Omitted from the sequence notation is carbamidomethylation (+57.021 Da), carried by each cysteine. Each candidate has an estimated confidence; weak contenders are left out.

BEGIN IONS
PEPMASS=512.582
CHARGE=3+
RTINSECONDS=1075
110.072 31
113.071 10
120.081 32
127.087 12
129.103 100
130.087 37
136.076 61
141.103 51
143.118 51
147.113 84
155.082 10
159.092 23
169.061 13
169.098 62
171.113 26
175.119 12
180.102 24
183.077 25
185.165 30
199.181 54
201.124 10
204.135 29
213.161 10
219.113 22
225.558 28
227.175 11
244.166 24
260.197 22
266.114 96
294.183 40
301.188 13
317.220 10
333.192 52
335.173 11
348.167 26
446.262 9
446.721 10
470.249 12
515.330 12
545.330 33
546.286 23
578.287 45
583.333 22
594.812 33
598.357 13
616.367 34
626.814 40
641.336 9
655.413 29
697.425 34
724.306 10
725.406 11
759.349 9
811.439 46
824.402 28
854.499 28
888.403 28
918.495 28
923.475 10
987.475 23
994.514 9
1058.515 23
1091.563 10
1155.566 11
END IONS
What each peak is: 147.113 (y1 +K), 333.192 (y2 +W), 888.403 (y7), 987.475 (y8 +V), 1058.515 (y9 +A), 1155.566 (y10 +P), 578.287 (y10^2), 626.814 (y11^2 +P), 129.103 (y1-18), 130.087 (y1-17), 824.402 (y7-64), 923.475 (y8-64), 994.514 (y9-64), 1091.563 (y10-64), 546.286 (y10-64^2), 594.812 (y11-64^2), 169.061 (b2-18), 266.114 (b3-18), 110.072 (immonium H), 159.092 (immonium W)
Candidates, best first:
1. EGPPPAVDGM[Oxidation]HVWK [high, 99%]
Mods: oxidation on M10 | Cleavages seen: 7 of 13 | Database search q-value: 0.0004 | Protein match: Prenylcysteine oxidase 1 (Pcyox1, Q9CQF9) | Species: Mus musculus | Precursor neutral mass: 1534.724 Da | Residues the ladder does not order: E1-P3, D8-V12

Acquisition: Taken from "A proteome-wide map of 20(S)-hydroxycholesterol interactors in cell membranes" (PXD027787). The origin of the sample is Mus musculus. The sample: strain: NIH3T3; material: cell lysate; extract: biotinylated 20(S)-hydroxycholesterol probe pulldown. Proteolysis: trypsin. MS/MS fragmentation: HCD.